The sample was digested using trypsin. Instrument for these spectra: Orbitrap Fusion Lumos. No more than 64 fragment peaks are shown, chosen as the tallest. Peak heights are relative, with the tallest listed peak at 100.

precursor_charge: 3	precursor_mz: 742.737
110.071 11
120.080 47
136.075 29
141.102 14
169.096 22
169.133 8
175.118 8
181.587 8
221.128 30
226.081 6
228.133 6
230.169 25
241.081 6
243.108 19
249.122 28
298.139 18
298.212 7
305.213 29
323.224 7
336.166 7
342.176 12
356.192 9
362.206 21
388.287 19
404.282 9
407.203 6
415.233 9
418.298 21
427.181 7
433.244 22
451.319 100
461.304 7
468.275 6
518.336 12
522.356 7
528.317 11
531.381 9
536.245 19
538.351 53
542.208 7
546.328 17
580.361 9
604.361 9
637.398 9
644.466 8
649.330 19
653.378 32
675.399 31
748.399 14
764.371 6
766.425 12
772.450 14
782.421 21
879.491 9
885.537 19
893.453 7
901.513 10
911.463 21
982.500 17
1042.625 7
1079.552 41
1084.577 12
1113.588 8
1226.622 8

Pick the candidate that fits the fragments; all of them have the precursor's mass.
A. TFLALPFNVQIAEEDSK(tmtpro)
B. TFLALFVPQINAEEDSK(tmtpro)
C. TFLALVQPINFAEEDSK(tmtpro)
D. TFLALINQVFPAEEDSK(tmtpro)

Answer: D (TFLALINQVFPAEEDSK(tmtpro)). The matched b and y ions number 10 for A, 10 for B, 10 for C and 13 for D.

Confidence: confident
Fragment annotation: 451.319 y1, 538.351 y2, 120.080 Imm-F, 1079.552 y7, 653.378 y3, 221.128 a2, 305.213 whole tag, 249.122 b2, 169.096 internal PA, 433.244 b4, 782.421 y4, 362.206 b3, 911.463 y5, 243.108 internal NQ, 298.139 internal PAE, 982.500 y6, 546.328 b5, 141.102 internal PA-28, 518.336 a5, 342.176 internal NQV, 528.317 b5-18, 901.513 b8, 356.192 internal INQ, 415.233 b4-18, 1226.622 y8, 427.181 internal PAEE, 542.208 internal PAEED, 298.212 internal LAL, 893.453 y5-18, 228.133 internal IN